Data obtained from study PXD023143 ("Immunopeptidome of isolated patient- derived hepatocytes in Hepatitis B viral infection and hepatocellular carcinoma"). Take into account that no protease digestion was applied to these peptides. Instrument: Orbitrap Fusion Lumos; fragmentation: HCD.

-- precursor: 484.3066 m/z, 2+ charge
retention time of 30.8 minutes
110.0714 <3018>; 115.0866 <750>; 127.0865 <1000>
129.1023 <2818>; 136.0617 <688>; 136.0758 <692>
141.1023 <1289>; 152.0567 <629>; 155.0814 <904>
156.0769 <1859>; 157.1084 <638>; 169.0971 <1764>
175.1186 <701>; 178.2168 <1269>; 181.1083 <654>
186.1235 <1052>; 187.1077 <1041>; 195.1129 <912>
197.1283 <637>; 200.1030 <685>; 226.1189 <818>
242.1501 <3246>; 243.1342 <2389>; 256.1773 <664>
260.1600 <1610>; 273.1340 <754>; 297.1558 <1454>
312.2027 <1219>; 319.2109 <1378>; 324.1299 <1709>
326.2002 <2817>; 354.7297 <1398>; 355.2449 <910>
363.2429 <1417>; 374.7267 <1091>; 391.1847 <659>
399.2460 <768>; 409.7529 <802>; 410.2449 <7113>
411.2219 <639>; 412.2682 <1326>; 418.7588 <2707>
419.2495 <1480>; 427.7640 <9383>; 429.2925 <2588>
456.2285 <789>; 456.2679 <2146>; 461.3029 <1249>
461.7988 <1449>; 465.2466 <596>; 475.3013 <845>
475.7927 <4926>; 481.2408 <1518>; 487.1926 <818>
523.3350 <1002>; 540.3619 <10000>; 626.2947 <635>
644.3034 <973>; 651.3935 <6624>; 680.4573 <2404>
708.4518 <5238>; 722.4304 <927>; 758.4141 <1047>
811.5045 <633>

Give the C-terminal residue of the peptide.
Leucine or isoleucine, i.e. L/I.

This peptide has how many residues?
Number of residues: 9.

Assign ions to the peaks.
  242.1501 y2-H2O
  243.1342 y2-NH3
  256.1773 b2
  260.1600 y2
  297.1558 int PAQ
  319.2109 b6++
  354.7297 b7++
  355.2449 b3
  409.7529 b8-H2O++
  410.2449 b8-NH3++
  411.2219 y4-NH3
  412.2682 b4
  418.7588 b8++
  475.3013 p-H2O++
  475.7927 p-NH3++
  523.3350 b5-NH3
  540.3619 b5
  680.4573 a7
  708.4518 b7
  811.5045 y8

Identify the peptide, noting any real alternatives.
RVVGKPAQL
Reliability: near certain, 99%